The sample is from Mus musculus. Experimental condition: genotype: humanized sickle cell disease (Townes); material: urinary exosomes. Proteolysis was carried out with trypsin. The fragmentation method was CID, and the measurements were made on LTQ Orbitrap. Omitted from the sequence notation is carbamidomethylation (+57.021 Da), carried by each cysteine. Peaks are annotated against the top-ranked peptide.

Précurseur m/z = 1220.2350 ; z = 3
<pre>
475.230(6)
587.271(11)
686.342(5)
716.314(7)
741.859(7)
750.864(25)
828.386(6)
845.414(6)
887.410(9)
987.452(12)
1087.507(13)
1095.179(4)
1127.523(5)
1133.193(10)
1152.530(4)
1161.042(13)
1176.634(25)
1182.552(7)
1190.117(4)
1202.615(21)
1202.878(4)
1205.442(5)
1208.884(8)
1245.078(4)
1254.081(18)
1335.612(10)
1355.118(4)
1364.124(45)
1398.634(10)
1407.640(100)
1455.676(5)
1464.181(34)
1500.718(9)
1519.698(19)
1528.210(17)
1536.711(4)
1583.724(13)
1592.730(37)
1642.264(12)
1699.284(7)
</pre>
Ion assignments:
475.230  b4
587.271  y5
686.342  y11^2+
716.314  y6
741.859  y12-H2O^2+
750.864  y12^2+
828.386  b7-NH3
845.414  b7
887.410  y15^2+
987.452  y17^2+
1087.507  y19^2+
1095.179  y28^3+
1133.193  y29^3+
1152.530  b10
1161.042  y20^2+
1245.078  y21-H2O^2+
1254.081  y21^2+
1335.612  y22^2+
1355.118  y23-H2O^2+
1364.124  y23^2+
1398.634  y24-H2O^2+
1407.640  y24^2+
1455.676  y25-NH3^2+
1464.181  y25^2+
1500.718  y12
1519.698  y26-NH3^2+
1528.210  y26^2+
1536.711  b26^2+
1583.724  y27-H2O^2+
1592.730  y27^2+
1642.264  y28^2+
1699.284  y29^2+
Match: NFNVEQISGYWFSIAEASDEREKIEEHGSMR (99%)
Error: +1.0 ppm | Intensity explained: 86% | Bonds covered: 17 of 30 | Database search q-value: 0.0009 | Source protein: Major urinary protein 21 (Mup21, Q80YX8) | Precursor neutral mass: 3657.683 Da | Order not fixed by the main ion series: N1-F2, S13-I14, A15-E16, A17-D19, R21-E25, H27-R31